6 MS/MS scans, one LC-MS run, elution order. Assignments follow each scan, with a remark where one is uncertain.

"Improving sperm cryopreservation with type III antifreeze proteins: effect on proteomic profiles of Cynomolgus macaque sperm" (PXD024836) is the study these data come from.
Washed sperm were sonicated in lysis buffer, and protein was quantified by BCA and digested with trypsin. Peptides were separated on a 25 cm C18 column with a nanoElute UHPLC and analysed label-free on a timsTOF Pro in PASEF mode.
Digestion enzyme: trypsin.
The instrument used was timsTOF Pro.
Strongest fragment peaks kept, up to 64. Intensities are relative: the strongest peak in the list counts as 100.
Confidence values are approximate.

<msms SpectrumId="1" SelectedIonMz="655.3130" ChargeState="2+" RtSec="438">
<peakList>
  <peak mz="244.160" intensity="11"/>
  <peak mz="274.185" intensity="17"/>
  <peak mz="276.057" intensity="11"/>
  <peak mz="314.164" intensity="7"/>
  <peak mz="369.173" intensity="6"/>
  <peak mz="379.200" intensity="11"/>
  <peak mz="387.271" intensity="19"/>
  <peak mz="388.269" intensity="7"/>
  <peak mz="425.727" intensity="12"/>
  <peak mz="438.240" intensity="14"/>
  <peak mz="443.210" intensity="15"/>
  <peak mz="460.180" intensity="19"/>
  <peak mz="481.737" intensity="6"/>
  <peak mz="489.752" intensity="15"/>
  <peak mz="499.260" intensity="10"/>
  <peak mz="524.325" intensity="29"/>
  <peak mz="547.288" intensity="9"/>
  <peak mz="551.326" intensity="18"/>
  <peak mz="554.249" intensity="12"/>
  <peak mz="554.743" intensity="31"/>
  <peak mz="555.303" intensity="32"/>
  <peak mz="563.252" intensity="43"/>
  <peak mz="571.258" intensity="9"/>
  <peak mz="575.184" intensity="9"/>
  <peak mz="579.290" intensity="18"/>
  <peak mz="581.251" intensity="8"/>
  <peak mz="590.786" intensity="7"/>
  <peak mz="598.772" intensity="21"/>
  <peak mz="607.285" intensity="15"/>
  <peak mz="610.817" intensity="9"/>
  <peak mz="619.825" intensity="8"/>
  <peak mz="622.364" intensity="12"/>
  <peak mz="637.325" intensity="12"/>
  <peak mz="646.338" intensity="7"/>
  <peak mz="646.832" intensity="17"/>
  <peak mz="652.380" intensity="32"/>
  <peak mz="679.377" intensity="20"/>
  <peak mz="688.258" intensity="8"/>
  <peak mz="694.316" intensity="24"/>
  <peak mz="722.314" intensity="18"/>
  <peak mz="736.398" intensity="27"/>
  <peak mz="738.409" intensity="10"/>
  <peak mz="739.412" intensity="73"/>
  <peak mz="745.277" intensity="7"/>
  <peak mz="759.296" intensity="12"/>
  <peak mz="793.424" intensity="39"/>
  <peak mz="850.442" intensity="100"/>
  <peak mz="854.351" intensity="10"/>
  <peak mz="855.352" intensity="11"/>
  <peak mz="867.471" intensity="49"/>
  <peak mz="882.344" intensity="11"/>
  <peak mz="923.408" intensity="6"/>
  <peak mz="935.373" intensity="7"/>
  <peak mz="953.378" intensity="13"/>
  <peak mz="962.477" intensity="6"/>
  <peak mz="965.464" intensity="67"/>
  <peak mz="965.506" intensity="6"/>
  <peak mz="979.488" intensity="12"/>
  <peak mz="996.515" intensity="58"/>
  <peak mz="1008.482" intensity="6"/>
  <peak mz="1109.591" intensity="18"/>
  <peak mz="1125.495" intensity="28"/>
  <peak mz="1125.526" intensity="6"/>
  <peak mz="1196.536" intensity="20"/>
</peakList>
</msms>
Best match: IAC(cam)DGGGGALGHPK
Posterior probability: 99%
Precursor mass error: -9.9 ppm
Explained intensity: 43%
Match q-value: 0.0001
Ion assignments: {"244.160": "y2", "425.727": "y10++", "438.240": "y4", "460.180": "b4", "551.326": "y5", "554.249": "y12-H2O++", "554.743": "y12-NH3++", "563.252": "y12++", "598.772": "y13++", "622.364": "y6", "679.377": "y7", "688.258": "b8", "736.398": "y8", "759.296": "b9", "793.424": "y9", "850.442": "y10", "965.464": "y11", "1125.495": "y12", "1196.536": "y13"}

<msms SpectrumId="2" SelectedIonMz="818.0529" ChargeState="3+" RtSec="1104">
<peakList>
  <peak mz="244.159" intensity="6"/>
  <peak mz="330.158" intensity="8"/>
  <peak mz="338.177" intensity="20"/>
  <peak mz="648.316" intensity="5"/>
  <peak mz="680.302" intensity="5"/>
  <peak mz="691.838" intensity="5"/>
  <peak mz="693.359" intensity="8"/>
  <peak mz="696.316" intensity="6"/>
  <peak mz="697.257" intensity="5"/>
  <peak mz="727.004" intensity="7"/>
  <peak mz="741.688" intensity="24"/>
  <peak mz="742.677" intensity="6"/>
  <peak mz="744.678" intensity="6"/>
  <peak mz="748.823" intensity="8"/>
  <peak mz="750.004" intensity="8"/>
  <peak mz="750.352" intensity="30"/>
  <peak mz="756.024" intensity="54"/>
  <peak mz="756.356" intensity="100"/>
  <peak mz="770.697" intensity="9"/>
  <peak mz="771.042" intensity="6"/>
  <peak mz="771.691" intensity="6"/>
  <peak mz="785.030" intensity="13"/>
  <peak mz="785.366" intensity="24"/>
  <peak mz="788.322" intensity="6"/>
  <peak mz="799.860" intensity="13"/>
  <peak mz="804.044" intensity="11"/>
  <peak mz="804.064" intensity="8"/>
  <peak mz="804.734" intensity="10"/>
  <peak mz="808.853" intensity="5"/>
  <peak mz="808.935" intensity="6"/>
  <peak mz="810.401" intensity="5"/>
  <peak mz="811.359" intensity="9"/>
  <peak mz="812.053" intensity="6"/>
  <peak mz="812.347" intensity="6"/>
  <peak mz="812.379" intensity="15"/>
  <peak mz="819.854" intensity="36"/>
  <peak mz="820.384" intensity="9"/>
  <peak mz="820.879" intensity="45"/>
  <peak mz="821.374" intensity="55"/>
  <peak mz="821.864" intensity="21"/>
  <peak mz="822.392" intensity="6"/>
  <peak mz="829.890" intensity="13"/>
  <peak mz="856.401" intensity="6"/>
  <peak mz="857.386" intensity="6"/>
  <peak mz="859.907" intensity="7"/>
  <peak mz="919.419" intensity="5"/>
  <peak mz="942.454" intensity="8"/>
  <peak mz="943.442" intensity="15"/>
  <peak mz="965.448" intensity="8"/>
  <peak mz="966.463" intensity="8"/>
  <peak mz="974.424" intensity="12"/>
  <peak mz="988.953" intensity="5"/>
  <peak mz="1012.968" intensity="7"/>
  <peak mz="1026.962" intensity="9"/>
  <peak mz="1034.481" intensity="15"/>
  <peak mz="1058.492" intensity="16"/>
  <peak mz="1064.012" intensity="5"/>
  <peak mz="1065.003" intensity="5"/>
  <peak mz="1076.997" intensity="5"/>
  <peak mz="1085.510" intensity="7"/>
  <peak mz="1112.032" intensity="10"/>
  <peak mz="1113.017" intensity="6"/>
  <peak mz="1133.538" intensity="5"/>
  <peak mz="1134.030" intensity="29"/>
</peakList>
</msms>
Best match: no reliable match

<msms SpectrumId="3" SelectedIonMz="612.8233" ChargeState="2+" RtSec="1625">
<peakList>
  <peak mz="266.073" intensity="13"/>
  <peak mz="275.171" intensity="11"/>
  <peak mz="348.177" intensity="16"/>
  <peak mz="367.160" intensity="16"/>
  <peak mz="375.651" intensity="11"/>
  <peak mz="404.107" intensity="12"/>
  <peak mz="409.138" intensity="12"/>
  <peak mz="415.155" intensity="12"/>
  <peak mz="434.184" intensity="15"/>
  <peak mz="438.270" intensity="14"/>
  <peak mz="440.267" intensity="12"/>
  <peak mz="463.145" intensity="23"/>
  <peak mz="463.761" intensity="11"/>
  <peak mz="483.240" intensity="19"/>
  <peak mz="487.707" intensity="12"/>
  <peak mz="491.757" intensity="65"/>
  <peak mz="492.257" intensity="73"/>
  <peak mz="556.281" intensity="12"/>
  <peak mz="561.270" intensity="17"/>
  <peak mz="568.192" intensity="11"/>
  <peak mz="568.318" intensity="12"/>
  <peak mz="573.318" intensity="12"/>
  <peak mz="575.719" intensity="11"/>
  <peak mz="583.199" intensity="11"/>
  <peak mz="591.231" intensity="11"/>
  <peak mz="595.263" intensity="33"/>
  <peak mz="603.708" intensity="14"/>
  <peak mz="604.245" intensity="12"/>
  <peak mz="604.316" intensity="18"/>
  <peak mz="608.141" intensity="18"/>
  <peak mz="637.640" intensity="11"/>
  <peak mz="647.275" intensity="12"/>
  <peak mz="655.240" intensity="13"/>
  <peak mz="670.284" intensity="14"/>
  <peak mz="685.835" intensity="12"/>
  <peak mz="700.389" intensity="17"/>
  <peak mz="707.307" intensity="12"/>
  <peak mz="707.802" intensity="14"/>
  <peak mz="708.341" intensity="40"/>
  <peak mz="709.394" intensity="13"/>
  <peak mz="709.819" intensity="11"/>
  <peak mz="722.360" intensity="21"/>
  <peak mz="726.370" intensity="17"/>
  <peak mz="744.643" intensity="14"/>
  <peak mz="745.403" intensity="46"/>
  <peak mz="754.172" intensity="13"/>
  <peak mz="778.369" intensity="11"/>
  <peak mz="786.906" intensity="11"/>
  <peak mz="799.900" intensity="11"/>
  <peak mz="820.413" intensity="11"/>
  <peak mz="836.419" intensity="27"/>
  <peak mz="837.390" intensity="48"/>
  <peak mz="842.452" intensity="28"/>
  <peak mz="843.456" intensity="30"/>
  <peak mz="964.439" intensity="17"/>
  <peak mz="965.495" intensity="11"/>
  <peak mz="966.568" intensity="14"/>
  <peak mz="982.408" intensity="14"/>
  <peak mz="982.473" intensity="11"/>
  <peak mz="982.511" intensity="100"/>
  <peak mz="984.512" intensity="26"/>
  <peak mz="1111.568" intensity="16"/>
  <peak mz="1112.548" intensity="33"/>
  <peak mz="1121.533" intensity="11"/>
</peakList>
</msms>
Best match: IEGT(-h2o)PLEDIQK
Posterior probability: 85%
Precursor mass error: -6.3 ppm
Explained intensity: 41%
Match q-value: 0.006
Ion assignments: {"275.171": "y2", "367.160": "int EGT(-h2o)P", "483.240": "y9-NH3++", "491.757": "y9++", "492.257": "y9++ isotope", "556.281": "y10++", "604.316": "p-NH3++", "722.360": "b7", "745.403": "y6", "837.390": "b8", "842.452": "y7", "843.456": "y7 isotope", "965.495": "y9-NH3", "982.511": "y9", "1111.568": "y10"}

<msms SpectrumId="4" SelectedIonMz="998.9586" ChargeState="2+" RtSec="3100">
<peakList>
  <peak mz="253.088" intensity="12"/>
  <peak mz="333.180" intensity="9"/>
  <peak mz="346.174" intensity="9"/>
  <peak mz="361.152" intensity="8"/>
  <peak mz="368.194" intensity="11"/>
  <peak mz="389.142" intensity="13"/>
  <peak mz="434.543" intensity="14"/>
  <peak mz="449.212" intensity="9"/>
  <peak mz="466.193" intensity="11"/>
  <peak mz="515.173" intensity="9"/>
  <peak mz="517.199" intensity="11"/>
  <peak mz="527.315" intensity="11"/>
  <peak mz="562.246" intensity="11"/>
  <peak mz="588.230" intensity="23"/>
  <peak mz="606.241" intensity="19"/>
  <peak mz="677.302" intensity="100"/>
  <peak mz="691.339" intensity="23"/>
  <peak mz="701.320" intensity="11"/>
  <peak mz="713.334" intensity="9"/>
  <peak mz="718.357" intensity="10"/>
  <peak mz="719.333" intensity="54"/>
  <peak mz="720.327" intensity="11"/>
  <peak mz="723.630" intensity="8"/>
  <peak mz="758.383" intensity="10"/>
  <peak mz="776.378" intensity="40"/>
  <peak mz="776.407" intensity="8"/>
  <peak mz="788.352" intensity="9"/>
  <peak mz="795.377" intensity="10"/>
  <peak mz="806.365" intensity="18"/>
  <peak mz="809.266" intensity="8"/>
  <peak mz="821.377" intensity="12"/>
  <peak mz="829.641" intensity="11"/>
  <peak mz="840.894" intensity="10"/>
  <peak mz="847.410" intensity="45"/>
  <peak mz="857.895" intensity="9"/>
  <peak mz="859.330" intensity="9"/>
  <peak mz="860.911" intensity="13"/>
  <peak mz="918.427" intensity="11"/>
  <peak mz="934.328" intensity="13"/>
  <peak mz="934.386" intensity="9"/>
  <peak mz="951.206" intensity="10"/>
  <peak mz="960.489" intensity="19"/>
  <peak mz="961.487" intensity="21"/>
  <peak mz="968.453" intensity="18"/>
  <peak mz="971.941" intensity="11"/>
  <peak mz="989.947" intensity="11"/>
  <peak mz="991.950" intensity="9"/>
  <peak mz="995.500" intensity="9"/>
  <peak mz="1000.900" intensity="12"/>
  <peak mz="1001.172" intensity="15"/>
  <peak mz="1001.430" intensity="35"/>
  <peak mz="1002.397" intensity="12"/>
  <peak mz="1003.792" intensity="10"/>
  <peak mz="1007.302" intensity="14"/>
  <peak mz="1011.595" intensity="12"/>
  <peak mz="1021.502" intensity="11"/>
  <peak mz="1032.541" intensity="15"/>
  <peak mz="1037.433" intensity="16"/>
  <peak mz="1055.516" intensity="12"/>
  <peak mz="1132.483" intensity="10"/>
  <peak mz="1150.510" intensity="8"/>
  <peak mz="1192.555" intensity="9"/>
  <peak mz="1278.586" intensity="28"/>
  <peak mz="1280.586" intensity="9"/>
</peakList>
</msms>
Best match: YGGGAAEISC(cam)ALAVSQEADK
Posterior probability: 90%
Precursor mass error: -9.1 ppm
Explained intensity: 48%
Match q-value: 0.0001
Ion assignments: {"333.180": "y3", "361.152": "int ISC(cam)", "588.230": "b7-H2O", "606.241": "b7", "677.302": "y6", "691.339": "a8", "701.320": "b8-H2O", "719.333": "b8", "776.378": "y7", "788.352": "b9-H2O", "806.365": "b9", "847.410": "y8", "960.489": "y9", "961.487": "y9 isotope", "989.947": "p-H2O++", "1037.433": "b11", "1132.483": "b12-H2O", "1150.510": "b12", "1278.586": "y12"}

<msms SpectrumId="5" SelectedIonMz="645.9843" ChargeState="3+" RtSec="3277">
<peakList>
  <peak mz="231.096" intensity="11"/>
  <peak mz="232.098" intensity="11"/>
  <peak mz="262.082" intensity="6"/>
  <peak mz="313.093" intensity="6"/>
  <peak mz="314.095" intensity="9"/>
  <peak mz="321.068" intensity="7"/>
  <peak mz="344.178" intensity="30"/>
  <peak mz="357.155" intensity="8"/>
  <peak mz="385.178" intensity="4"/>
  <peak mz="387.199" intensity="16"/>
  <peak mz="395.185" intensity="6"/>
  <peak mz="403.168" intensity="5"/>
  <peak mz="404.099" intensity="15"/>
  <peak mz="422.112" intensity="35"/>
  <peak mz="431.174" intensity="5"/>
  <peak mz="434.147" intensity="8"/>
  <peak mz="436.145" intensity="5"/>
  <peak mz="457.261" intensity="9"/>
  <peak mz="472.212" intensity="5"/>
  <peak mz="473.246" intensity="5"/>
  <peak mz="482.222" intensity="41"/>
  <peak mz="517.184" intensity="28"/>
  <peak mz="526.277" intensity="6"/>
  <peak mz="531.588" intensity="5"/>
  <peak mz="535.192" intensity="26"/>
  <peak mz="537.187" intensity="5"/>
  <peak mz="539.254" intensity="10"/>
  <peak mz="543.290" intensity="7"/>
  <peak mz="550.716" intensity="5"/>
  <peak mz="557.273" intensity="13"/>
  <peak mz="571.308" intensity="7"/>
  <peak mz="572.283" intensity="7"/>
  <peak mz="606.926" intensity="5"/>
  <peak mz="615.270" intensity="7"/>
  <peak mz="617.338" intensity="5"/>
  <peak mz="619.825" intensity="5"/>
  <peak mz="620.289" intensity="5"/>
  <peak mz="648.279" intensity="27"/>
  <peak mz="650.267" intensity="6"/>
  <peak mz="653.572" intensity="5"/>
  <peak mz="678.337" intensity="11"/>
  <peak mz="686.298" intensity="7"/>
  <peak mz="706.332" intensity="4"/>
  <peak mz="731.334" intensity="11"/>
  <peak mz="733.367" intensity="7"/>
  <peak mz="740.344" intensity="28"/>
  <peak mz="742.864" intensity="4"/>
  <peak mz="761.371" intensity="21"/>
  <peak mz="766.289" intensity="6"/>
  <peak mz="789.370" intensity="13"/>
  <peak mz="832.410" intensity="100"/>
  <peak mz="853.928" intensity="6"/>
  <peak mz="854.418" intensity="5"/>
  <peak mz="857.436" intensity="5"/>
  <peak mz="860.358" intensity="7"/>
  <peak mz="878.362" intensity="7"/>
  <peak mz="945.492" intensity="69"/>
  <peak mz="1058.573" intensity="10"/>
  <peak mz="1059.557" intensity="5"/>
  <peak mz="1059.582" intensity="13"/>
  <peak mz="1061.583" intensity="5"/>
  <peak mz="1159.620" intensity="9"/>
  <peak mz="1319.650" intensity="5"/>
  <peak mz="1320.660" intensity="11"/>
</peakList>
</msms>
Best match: TEIIC(cam)C(cam)TLIAT(-h2o)PVGYDK
Posterior probability: 90%
Precursor mass error: -8.8 ppm
Explained intensity: 61%
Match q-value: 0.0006
Ion assignments: {"231.096": "b2", "262.082": "int C(cam)T", "344.178": "b3", "387.199": "int IIC(cam)", "404.099": "int C(cam)C(cam)T-H2O", "422.112": "int C(cam)C(cam)T", "434.147": "int IC(cam)C(cam)", "457.261": "b4", "473.246": "y9++", "482.222": "y4", "535.192": "int IC(cam)C(cam)T", "571.308": "y11-H2O++", "678.337": "y6", "731.334": "y13-H2O++", "740.344": "y13++", "761.371": "y7", "832.410": "y8", "860.358": "b7-H2O", "878.362": "b7", "945.492": "y9", "1058.573": "y10", "1159.620": "y11", "1319.650": "y12"}

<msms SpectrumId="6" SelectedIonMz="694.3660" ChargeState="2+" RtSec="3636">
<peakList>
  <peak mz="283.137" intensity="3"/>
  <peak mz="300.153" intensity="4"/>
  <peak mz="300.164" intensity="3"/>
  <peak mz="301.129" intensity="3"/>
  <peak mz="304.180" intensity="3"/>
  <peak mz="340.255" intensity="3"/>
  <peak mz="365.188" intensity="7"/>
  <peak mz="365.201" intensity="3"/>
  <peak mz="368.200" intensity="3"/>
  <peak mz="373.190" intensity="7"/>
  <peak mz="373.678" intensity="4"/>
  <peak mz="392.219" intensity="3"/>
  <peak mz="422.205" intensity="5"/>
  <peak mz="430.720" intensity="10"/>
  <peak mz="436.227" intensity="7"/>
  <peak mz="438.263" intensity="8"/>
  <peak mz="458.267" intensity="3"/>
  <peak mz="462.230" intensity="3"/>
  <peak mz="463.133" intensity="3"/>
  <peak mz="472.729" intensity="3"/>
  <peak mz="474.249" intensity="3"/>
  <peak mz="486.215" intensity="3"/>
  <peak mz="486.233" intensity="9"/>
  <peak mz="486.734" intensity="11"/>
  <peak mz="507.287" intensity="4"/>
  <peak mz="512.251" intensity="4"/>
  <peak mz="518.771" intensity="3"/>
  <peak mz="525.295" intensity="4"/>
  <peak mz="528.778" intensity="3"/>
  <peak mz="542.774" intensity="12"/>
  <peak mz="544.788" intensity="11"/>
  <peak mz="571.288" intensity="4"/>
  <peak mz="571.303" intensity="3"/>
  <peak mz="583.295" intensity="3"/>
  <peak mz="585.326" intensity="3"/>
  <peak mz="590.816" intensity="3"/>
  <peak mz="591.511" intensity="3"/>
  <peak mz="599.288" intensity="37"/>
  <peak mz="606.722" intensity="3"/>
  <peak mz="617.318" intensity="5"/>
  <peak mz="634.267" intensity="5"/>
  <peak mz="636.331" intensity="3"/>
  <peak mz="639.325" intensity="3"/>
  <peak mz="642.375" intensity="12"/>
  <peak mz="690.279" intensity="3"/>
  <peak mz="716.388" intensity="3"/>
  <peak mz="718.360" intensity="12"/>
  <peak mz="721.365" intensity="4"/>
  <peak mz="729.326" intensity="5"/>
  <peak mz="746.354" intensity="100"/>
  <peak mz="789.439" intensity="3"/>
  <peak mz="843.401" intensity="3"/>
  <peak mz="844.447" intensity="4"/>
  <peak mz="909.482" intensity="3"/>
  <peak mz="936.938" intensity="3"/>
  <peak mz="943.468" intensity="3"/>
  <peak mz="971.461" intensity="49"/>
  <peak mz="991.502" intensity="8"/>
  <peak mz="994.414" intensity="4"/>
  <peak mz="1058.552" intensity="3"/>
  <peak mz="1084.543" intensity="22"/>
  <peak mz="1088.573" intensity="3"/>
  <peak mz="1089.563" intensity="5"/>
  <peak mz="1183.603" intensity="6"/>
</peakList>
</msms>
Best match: HNIAYFPQIVSV
Posterior probability: 99%
Precursor mass error: -8.7 ppm
Explained intensity: 68%
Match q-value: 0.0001
Ion assignments: {"304.180": "y3", "365.188": "b3", "373.678": "b6++", "422.205": "b7++", "436.227": "b4", "438.263": "int PQIV", "462.230": "int NIAY", "486.233": "b8++", "486.734": "b8++ isotope", "525.295": "int PQIVS", "542.774": "b9++", "571.288": "a5", "599.288": "b5", "642.375": "y6", "718.360": "a6", "729.326": "b6-NH3", "746.354": "b6", "789.439": "y7", "843.401": "b7", "943.468": "a8", "971.461": "b8", "1084.543": "b9", "1183.603": "b10"}